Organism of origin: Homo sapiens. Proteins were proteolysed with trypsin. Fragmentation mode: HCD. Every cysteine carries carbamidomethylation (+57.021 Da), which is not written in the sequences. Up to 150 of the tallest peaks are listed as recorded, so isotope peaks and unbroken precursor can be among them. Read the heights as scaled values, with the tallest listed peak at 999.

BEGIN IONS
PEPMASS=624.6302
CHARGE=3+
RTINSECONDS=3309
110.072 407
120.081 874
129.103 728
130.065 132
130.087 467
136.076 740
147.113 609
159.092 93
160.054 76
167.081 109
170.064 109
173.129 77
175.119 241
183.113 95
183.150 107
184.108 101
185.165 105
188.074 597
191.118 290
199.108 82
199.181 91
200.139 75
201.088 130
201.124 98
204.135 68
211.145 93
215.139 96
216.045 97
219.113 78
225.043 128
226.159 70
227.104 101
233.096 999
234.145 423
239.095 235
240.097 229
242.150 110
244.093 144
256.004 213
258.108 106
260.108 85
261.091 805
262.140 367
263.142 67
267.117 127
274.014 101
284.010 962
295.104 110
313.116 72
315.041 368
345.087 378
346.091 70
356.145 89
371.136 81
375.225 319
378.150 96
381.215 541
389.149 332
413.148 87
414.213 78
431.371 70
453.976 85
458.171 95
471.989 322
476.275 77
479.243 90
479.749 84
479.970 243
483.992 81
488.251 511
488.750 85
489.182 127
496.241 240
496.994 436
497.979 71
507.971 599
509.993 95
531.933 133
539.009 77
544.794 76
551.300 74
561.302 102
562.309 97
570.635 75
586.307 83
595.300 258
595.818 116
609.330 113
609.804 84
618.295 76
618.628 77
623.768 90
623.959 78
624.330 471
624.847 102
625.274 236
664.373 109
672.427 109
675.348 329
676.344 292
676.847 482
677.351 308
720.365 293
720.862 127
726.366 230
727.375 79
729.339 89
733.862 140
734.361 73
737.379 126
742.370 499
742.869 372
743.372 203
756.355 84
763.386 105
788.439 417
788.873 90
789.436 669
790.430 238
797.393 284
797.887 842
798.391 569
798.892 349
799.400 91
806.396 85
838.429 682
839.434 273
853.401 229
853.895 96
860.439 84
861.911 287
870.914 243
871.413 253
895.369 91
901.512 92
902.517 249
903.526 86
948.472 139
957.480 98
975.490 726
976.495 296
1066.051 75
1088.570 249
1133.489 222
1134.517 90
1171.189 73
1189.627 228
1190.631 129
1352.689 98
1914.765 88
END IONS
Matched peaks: H immonium = 110.072; F immonium = 120.081; y1-H2O = 129.103; y1-NH3 = 130.087; Y immonium = 136.076; y1 = 147.113; internal TL = 215.139; a2 = 233.096; y2 = 234.145; internal EQ-H2O = 240.097; internal QL = 242.150; internal EQ = 258.108; internal QM = 260.108; b2 = 261.091; b3-H2O = 371.136; y3 = 381.215; b3 = 389.149; y8-H2O^2 = 479.243; y8-H2O^2 iso1 = 479.749; y8^2 = 488.251; y8^2 iso1 = 488.750; y4 = 496.241; y9^2 = 544.794; y10-H2O^2 = 586.307; y5 = 609.330; y11^2 = 676.847; y11^2 iso1 = 677.351; y6-NH3 = 720.365; y12-NH3^2 = 733.862; y12-NH3^2 iso1 = 734.361; y6 = 737.379; y12^2 = 742.370; y12^2 iso1 = 742.869; y12^2 iso2 = 743.372; y13-H2O^2 = 797.393; y13-NH3^2 = 797.887; y13-NH3^2 iso1 = 798.391; y13-NH3^2 iso2 = 798.892; y13-NH3^2 iso3 = 799.400; y13^2 = 806.396; y7 = 838.429; y7 iso1 = 839.434; y14-H2O^2 = 861.911; y14^2 = 870.914; y14^2 iso1 = 871.413; y8-H2O = 957.480; y8 = 975.490; y8 iso1 = 976.495; y9 = 1088.570; y10 = 1189.627; y10 iso1 = 1190.631; y11 = 1352.689
Peptide candidates:
1. MEQMYTLHTQLDFSK, 99%
Chemical formula: C82H126N20O26S2
Mass error: +5.0 ppm
Share of listed intensity explained: 52%
Bond coverage: 14 of 14
From protein: Rho guanine nucleotide exchange factor 16 (ARHGEF16, Q5VV41)
Residues: 475-489
Species: Homo sapiens